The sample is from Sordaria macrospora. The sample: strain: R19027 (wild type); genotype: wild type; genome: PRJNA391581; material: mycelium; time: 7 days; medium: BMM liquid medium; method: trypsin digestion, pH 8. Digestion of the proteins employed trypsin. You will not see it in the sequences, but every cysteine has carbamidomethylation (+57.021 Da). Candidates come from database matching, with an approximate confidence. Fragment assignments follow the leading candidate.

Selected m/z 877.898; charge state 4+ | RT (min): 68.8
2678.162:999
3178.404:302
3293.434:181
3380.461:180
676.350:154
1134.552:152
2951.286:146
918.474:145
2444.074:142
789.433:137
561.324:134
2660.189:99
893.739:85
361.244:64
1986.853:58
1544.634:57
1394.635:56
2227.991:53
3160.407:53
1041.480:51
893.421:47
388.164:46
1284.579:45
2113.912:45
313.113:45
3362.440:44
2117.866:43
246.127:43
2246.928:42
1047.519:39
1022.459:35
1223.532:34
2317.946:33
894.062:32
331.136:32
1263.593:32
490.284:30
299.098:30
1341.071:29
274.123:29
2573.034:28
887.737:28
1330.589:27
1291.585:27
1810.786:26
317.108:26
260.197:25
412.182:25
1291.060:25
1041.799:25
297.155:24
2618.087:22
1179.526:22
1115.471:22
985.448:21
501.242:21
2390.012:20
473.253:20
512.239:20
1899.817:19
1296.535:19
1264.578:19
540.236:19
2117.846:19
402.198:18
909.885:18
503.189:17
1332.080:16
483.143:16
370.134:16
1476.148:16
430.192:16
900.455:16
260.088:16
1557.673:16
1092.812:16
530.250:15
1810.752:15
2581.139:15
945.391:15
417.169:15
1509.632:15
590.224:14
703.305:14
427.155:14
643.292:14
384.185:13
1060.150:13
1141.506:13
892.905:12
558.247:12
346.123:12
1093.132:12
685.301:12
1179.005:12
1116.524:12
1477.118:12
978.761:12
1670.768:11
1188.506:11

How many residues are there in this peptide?
The peptide is 32 residues long.

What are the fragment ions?
y2 260.197
y3 361.244
y4 490.284
y5 561.324
y6 676.350
y7 789.433
y8 918.474
y9 1047.519
y10 1134.552
y11 1263.593
y12 1394.635
y13 1509.632
y16 1810.786
y19 2227.991
y21 2444.074
y22 2581.139
y22++ 1291.060
y23 2678.162
y23+++ 893.421
y25 2951.286
y25++ 1476.148
y28 3178.404
y28+++ 1060.150
y29 3293.434
y30 3380.461
b7 558.247
b31 3362.440
y4-NH3 473.253
y8-H2O 900.455
y10-H2O 1116.524
y23-H2O 2660.189
y23-H2O++ 1330.589
y28-H2O 3160.407
b4-H2O 313.113
b5-H2O 370.134
b6-H2O 427.155
b7-H2O 540.236
b22-H2O++ 1179.005
b24-H2O 2573.034
a7 530.250
IC-CO internal 246.127
SDG internal 260.088
IC internal 274.123
SDGG internal 317.108
ESE internal 346.123
GGIC internal 388.164

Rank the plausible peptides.
1. GASDGGICIPHSENRFPGFDMESEELDAETLK: 0.99

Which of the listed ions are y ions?
y2, y3, y4, y5, y6, y7, y8, y9, y10, y11, y12, y13, y16, y19, y21, y22, y23, y25, y28, y29 and y30.

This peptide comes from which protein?
Large ribosomal subunit protein uL18 C-terminal eukaryotes domain-containing protein (SMACR_05557, A0A8S8ZYM3), residues 3 to 34.

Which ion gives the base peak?
mz=2678.162; ion=y23; description=the last 23 residues (PHSENRFPGFDMESEELDAETLK), charge 1+